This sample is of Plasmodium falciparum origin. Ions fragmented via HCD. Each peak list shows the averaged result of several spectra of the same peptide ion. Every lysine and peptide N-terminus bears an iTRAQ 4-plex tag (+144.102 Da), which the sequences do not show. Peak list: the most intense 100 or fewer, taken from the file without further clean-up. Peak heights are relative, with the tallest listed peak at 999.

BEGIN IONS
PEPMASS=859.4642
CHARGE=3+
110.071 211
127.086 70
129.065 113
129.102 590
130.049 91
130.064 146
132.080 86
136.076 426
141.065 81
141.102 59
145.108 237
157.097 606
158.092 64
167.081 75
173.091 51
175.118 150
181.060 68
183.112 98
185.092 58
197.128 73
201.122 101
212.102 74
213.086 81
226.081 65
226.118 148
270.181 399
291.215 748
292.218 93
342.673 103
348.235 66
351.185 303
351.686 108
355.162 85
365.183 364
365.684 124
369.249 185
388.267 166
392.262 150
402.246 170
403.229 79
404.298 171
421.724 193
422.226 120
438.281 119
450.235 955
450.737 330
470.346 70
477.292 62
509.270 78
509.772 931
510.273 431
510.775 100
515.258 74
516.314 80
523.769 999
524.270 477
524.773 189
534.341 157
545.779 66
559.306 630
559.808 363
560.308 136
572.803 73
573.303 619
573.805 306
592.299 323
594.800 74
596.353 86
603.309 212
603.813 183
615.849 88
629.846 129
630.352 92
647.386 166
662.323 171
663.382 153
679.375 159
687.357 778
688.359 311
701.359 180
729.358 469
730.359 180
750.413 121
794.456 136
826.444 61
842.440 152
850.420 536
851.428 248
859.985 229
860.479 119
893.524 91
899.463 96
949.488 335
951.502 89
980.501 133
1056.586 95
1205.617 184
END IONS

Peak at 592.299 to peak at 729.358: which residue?
Observed 137.059, residue mass 137.059, matched to histidine (H).

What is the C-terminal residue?
Arginine (R).

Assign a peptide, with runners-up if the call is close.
{"FWNHLGFVIIPQETAYIVER": 0.99}

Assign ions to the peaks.
175.12 (y1+) | 403.23 (y3+) | 516.31 (y4+) | 679.38 (y5+) | 750.41 (y6+) | 980.50 (y8+) | 1205.62 (y10+) | 603.31 (y10++) | 592.30 (b3+) | 729.36 (b4+) | 365.18 (b4++) | 842.44 (b5+) | 421.72 (b5++) | 899.46 (b6+) | 450.24 (b6++) | 523.77 (b7++) | 573.30 (b8++) | 629.85 (b9++) | 158.09 (y1-NH3+) | 545.78 (y9-H2O++) | 594.80 (y10-NH3++) | 515.26 (b7-NH3++) | 701.36 (a4+) | 355.16 (int PQE) | 110.07 (immonium H) | 136.08 (immonium Y) | 145.11 (whole tag) | 365.68 (b4++ 13C) | 422.23 (b5++ 13C) | 450.74 (b6++ 13C) | 524.27 (b7++ 13C) | 524.77 (b7++ 13C2) | 573.81 (b8++ 13C) | 603.81 (y10++ 13C) | 630.35 (b9++ 13C) | 730.36 (b4+ 13C)

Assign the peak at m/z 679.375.
The signal at m/z 679.375 corresponds to y5+, namely the last 5 residues (YIVER), charge 1+.

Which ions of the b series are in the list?
b3, b4, b5, b6, b7, b8 and b9.

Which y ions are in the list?
y1, y3, y4, y5, y6, y8 and y10.